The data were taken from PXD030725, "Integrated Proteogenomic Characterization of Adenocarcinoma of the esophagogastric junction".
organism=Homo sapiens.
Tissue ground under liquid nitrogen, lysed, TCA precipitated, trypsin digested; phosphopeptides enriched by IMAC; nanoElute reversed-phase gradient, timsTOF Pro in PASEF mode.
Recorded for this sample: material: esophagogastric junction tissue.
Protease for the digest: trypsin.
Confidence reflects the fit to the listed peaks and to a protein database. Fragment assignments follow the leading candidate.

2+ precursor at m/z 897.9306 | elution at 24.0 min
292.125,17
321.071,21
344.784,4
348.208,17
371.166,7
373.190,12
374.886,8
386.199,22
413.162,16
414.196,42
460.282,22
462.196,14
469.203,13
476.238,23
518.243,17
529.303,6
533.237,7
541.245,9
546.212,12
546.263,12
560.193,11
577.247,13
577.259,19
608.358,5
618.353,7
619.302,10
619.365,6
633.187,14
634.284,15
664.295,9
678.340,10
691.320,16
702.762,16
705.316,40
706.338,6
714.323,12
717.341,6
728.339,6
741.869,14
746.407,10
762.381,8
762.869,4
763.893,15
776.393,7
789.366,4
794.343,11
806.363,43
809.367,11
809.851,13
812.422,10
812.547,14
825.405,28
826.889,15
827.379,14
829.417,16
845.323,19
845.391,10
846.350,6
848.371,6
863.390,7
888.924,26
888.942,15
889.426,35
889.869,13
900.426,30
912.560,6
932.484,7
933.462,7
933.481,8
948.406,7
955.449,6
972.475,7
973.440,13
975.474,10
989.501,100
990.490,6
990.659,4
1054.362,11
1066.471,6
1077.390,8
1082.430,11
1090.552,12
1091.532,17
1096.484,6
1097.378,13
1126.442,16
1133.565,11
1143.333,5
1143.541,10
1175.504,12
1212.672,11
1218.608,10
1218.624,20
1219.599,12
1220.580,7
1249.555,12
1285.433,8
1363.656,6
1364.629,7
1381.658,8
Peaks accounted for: y4 at 460.28, y6 +AS at 618.35, y7 +Q at 746.41, y9 +AD at 932.48, y10 +G at 989.50, y11 +T at 1090.55, y12 +Q at 1218.61, y13 +Y at 1381.66, y15++ +AA at 762.38, y16++ +E at 826.89, b5 at 414.20, b6 +Y at 577.26, b7 +Q at 705.32, b8 +T at 806.36, b9 +G at 863.39, y5-H2O at 529.30, y10-NH3 at 972.48, y13-H2O at 1363.66, y13-NH3 at 1364.63, b9-H2O at 845.39, b9-NH3 at 846.35, a5 at 386.20, p-H2O++ at 888.92, p-NH3++ at 889.43, y9 M+1 at 933.48
Leading candidate: AAEAAYQTGADQASITAR (prob. 99%)
Elemental formula: C74H119N23O29 | Monoisotopic mass: 1793.8544 Da | Precursor mass error: -4.3 ppm | Explained intensity: 36% | Backbone bonds with an ion: 10 of 17 | Source protein: Diablo IAP-binding mitochondrial protein (DIABLO, Q9NR28) | Position in protein: 167-184 | Neutral mass: 1793.847 Da | Cleavage: one end was not made by the enzyme | Residues the ladder does not order: A10-D11, A13-S14, I15-R18